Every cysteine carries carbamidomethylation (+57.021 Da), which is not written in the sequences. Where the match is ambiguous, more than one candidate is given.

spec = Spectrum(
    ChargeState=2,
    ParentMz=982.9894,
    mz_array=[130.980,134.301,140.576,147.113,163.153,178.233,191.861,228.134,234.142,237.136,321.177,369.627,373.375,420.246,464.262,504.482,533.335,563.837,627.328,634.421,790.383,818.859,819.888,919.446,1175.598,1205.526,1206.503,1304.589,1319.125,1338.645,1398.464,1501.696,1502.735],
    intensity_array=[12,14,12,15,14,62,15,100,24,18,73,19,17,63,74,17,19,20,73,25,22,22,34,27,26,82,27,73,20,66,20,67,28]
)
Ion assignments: 147.113 -> y1 +K, 234.142 -> y2 +S, 321.177 -> y3 +S, 420.246 -> y4 +V, 533.335 -> y5 +L, 1175.598 -> y11, 1338.645 -> y12 +Y, 1501.696 -> y13 +Y, 819.888 -> y14 2+ +H, 228.134 -> b2 +VQ, 464.262 -> b4 +VH, 627.328 -> b5 +Y, 790.383 -> b6 +Y, 919.446 -> b7 +E, 1205.526 -> b10 +DGN, 1304.589 -> b11 +V, 237.136 -> internal VH
Ranked matches:
1) VQVHYYEDGNVQLVSSK, probability 0.99
Modifications: none
Formula: C87H133N23O29
Theoretical neutral mass: 1963.9640 Da
Precursor error: +0.1 ppm
Share of listed intensity explained: 71%
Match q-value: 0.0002

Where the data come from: Species listed for the study: Spodoptera frugiperda and Trichoplusia ni. Enzymatic digestion was performed using trypsin. Multiply charged fragments may be listed at their singly charged m/z, since the data were charge-deconvoluted.